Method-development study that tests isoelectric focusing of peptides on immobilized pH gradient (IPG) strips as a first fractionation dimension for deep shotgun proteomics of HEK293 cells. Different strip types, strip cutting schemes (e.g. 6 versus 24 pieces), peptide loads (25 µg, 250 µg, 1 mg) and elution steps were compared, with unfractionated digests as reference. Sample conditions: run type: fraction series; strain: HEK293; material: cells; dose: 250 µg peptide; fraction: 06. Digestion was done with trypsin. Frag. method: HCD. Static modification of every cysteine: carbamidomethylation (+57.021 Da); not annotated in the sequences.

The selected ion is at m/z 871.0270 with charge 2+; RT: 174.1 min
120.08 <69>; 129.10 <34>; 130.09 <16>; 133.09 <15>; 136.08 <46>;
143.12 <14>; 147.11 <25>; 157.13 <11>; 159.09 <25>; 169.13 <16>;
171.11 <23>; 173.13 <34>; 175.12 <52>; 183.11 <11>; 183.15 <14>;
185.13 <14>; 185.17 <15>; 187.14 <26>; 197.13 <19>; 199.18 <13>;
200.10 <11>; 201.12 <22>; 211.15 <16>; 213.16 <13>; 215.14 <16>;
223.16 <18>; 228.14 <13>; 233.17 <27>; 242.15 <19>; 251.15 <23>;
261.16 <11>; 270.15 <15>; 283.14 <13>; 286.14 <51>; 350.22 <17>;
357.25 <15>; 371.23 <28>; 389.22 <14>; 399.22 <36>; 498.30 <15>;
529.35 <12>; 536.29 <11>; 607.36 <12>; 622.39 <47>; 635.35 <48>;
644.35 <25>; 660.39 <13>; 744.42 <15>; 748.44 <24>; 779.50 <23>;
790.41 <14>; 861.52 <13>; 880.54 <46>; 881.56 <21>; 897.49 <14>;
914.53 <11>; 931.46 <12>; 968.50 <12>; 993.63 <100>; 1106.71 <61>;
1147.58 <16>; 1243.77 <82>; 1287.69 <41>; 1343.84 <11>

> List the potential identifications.
VADLVHILTHLQLLR (secure)

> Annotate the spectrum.
a2 143.12
b2 171.11
y1 175.12
int. LV-CO 185.17
int. LT-CO 187.14
int. LT-H2O 197.13
int. LV 213.16
int. LT 215.14
int. HI-CO 223.16
int. LQ 242.15
int. HI 251.15
b3 286.14
int. LVH 350.22
a4 371.23
b4 399.22
b5 498.30
y4 529.35
a6 607.36
y10++ 622.39
b6 635.35
b7 748.44
y6 779.50
b8 861.52
y7 880.54
y8 993.63
y9 1106.71
y10 1243.77

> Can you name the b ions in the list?
b2, b3, b4, b5, b6, b7 and b8.

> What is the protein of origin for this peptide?
Interleukin-1 receptor-associated kinase 1 (IRAK1, P51617), residues 80 to 94.

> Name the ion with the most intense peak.
Peak m/z 993.63 -> y8: the last 8 residues (LTHLQLLR), charge 1+.

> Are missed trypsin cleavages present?
Count: 0.